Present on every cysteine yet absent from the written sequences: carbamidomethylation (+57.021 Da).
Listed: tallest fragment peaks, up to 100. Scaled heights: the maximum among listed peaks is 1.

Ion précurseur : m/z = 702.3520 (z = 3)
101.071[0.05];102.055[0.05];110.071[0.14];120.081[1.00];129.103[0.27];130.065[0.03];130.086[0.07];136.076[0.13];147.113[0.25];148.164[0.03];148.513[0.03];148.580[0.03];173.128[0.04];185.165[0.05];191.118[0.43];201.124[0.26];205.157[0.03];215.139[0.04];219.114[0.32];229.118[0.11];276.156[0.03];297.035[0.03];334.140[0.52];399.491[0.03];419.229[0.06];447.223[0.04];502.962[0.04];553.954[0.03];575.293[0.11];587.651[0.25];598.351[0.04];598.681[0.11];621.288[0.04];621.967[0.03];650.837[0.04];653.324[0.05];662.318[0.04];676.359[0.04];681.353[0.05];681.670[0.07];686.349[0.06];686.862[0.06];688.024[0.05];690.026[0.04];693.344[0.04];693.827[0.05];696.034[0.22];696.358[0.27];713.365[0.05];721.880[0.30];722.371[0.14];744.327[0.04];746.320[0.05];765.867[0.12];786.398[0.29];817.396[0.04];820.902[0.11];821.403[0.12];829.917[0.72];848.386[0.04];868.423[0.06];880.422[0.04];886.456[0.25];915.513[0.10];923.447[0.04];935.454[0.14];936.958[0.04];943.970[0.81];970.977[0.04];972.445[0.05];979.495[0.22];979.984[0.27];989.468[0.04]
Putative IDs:
1. FADLSEAANRN[Deamidated]NDALRQAK (prob. 0.65)
2. FADLSEAAN[Deamidated]RNNDALRQAK (prob. 0.25)
3. FADLSEAANRNN[Deamidated]DALRQAK (prob. 0.10)
Taxon: Homo sapiens | Measured neutral mass: 2104.034 Da
Marked peaks for the leading candidate: 147.113 = y1+, 915.513 = y8+, 650.837 = y11++, 686.349 = y12++, 721.880 = y13++, 786.398 = y14++, 829.917 = y15++, 886.456 = y16++, 943.970 = y17++, 979.495 = y18++, 653.324 = y18+++, 219.114 = b2+, 334.140 = b3+, 447.223 = b4+, 880.422 = b16++, 979.984 = b18++, 129.103 = y1-H2O+, 130.086 = y1-NH3+, 201.124 = y2-NH3+, 713.365 = y13-NH3++, 820.902 = y15-H2O++, 821.403 = y15-NH3++, 935.454 = b17-H2O++, 970.977 = b18-H2O++, 191.118 = a2+, 419.229 = a4+, 696.358 = precursor-H2O+++, 229.118 = internal DL, 101.071 = immonium Q, 102.055 = immonium E, 120.081 = immonium F

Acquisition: The sample was taken from Homo sapiens. Enzyme: trypsin. Fragmentation was carried out by HCD.